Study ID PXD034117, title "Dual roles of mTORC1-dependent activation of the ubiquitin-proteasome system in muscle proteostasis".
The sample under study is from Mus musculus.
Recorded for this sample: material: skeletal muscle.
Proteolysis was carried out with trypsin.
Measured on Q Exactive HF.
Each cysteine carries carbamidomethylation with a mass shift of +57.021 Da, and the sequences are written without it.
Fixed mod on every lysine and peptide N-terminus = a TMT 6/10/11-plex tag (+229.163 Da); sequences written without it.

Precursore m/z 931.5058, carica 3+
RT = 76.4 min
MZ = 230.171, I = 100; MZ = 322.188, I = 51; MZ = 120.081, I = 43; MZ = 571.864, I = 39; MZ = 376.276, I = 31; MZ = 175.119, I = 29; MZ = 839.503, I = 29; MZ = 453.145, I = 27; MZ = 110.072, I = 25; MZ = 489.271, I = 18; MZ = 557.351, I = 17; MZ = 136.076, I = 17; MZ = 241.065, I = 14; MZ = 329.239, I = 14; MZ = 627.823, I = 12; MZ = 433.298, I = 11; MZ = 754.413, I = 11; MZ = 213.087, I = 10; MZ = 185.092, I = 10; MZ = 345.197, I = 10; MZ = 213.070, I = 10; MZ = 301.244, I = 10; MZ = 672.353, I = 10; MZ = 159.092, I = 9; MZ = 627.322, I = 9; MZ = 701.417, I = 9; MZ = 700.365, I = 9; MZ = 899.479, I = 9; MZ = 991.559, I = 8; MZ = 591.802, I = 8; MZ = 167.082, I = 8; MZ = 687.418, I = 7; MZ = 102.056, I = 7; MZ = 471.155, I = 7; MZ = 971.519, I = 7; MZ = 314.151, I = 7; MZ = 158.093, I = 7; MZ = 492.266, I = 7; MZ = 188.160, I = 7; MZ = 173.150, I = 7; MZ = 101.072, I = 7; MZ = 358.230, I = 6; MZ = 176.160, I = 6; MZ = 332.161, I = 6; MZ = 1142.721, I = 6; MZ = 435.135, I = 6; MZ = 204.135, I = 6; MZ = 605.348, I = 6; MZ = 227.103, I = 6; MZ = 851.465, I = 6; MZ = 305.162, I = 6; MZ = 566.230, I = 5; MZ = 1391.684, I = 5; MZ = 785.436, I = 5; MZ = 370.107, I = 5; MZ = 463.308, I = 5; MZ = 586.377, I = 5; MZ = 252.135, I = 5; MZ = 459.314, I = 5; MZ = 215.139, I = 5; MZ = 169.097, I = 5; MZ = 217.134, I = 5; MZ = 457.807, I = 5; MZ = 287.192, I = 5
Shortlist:
1. VIDKIDVCPENAEVTLTDFR (prob. 0.90)
Theoretical neutral mass: 2791.4832 Da
Precursor error: +4.4 ppm
Explained intensity: 45%
Backbone bonds with an ion: 8 of 19
Observed mass: 2791.496 Da
Marked peaks: 175.119 -> y1 | 322.188 -> y2 | 851.465 -> y7 | 1391.684 -> y12 | 329.239 -> b1 | 557.351 -> b3 | 457.807 -> b4^2+ | 1142.721 -> b6 | 571.864 -> b6^2+ | 701.417 -> b8^2+ | 971.519 -> b13^2+ | 158.093 -> y1-NH3 | 305.162 -> y2-NH3 | 301.244 -> a1 | 586.377 -> internal IDK | 102.056 -> imm(E) | 120.081 -> imm(F) | 230.171 -> intact tag